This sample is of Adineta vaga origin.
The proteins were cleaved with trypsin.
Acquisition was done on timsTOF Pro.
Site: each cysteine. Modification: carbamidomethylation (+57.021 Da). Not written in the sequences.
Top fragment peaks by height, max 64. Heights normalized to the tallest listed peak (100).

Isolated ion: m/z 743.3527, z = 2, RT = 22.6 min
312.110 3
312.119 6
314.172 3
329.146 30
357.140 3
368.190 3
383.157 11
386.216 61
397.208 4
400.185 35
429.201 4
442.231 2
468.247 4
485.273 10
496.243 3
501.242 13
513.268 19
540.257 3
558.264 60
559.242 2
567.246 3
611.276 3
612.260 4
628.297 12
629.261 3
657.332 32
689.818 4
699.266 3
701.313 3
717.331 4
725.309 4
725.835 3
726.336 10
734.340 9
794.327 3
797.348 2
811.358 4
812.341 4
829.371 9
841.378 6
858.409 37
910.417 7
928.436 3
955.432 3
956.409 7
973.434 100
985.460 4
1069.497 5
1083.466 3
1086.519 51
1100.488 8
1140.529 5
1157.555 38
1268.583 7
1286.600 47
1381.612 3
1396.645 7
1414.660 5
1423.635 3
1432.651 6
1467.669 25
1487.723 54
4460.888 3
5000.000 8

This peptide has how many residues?
14 residues.

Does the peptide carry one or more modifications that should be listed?
No, nothing to report.

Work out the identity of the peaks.
386.216 = y3 +PNR, 501.242 = y4 +D, 558.264 = y5 +G, 657.332 = y6 +V, 858.409 = y8 +NS, 973.434 = y9 +D, 1086.519 = y10 +I, 1157.555 = y11 +A, 1286.600 = y12 +E, 1414.660 = y13 +Q, 329.146 = b3 +AQE, 400.185 = b4 +A, 513.268 = b5 +I, 628.297 = b6 +D, 829.371 = b8 +NS, 928.436 = b9 +V, 985.460 = b10 +G, 1100.488 = b11 +D, 540.257 = y5-H2O, 841.378 = y8-NH3, 955.432 = y9-H2O, 956.409 = y9-NH3, 1069.497 = y10-NH3, 1140.529 = y11-NH3, 1268.583 = y12-H2O, 1396.645 = y13-H2O, 312.119 = b3-NH3, 383.157 = b4-NH3, 496.243 = b5-NH3, 725.309 = b7-NH3, 811.358 = b8-H2O, 812.341 = b8-NH3, 1083.466 = b11-NH3, 485.273 = a5, 734.340 = precursor-H2O(2+), 314.172 = int. EAI, 429.201 = int. EAID, 442.231 = int. QEAI

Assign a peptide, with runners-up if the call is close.
AQEAIDNSVGDPNR
Confidence in the match: 0.99

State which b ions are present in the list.
b3, b4, b5, b6, b8, b9, b10 and b11.

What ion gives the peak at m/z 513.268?
m/z 513.268 = b5; the first 5 residues (AQEAI), charge 1+.

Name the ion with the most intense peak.
Ion y9 is the peak at m/z 973.434: the last 9 residues (DNSVGDPNR), charge 1+.